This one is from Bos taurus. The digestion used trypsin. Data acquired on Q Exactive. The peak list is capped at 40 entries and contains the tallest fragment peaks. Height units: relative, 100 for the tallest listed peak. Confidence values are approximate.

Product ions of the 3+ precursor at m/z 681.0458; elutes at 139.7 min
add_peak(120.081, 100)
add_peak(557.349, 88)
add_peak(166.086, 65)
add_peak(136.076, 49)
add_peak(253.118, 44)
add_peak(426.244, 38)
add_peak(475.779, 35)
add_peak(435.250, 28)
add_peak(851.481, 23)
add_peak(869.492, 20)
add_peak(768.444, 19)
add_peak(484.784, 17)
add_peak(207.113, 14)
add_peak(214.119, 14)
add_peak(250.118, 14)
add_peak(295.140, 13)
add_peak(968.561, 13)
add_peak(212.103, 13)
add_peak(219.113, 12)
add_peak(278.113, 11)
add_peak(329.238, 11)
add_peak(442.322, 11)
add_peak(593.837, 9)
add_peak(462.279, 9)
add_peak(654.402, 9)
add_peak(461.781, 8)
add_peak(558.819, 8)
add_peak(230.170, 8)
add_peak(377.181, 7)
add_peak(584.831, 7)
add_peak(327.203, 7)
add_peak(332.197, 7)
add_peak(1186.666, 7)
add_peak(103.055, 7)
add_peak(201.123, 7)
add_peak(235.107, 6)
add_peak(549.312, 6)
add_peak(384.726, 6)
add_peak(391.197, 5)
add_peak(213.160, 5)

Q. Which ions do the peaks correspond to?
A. 120.081 [immonium F], 557.349 [b3], 166.086 [y1], 136.076 [immonium Y], 253.118 [y2], 851.481 [b6-H2O], 869.492 [b6], 768.444 [b5], 214.119 [VN internal], 250.118 [NY-CO internal], 968.561 [b7], 212.103 [PN internal], 219.113 [FA internal], 278.113 [NY internal], 329.238 [b1], 442.322 [b2], 654.402 [b4], 230.170 [cleaved tag], 377.181 [VNY internal], 327.203 [LVN internal], 332.197 [FAL internal], 1186.666 [b9], 201.123 [TV internal], 235.107 [y2-H2O], 391.197 [NYI internal], 213.160 [LV internal]

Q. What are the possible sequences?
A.
  (tmt)-VLDPNTVFALVNYISF	99%

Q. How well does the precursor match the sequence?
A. Theoretical m/z = 681.0451, thus error = +1.0 ppm.

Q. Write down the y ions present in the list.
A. y1 and y2.

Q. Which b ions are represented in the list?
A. b1, b2, b3, b4, b5, b6, b7 and b9.